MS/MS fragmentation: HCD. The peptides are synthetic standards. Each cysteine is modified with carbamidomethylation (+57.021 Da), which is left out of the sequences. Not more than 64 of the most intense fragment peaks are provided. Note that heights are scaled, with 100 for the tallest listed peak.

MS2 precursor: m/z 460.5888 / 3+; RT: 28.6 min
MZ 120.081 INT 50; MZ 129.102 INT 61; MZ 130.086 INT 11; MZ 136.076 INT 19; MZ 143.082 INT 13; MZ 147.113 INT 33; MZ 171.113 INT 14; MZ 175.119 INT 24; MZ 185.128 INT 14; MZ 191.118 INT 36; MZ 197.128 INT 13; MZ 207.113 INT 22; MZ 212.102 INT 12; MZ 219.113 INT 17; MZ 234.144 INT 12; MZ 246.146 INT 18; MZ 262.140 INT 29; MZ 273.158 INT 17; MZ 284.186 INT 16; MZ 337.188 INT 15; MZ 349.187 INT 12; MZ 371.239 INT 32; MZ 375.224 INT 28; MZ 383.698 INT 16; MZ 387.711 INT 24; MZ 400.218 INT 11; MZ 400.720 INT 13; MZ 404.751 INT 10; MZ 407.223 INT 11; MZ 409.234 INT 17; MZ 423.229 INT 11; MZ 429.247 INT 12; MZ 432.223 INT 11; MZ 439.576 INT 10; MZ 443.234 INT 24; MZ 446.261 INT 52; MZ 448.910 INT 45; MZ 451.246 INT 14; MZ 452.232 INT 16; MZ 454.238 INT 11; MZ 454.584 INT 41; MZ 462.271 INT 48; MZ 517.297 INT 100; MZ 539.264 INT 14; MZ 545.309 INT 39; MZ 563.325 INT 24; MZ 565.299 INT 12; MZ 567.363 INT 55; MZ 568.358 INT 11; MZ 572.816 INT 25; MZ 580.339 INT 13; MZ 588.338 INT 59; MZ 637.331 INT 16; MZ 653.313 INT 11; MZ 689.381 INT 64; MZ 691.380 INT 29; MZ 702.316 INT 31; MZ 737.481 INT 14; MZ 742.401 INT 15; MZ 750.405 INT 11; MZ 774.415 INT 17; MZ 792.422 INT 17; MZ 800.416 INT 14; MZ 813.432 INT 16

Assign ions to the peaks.
m/z 517.297: y5+
m/z 689.381: y7+
m/z 129.102: y1-H2O+
m/z 588.338: y6+
m/z 446.261: y4+
m/z 462.271: b4+
m/z 454.584: precursor-H2O+++
m/z 545.309: b5-H2O+
m/z 147.113: y1+
m/z 691.380: b6+
m/z 262.140: y2+
m/z 375.224: y3+
m/z 563.325: b5+
m/z 387.711: b7-H2O++
m/z 136.076: Y immonium
m/z 792.422: b7+
m/z 273.158: b5-H2O++
m/z 774.415: b7-H2O+
m/z 337.188: b6-H2O++
m/z 185.128: internal-AL
m/z 800.416: y8-NH3+
m/z 143.082: internal-AA
m/z 349.187: b3+
m/z 130.086: y1-NH3+
m/z 400.218: y8-H2O++
m/z 423.229: b8-H2O++

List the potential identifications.
KGYLTQTAAALDK, 0.99

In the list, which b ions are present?
b3, b4, b5, b6 and b7.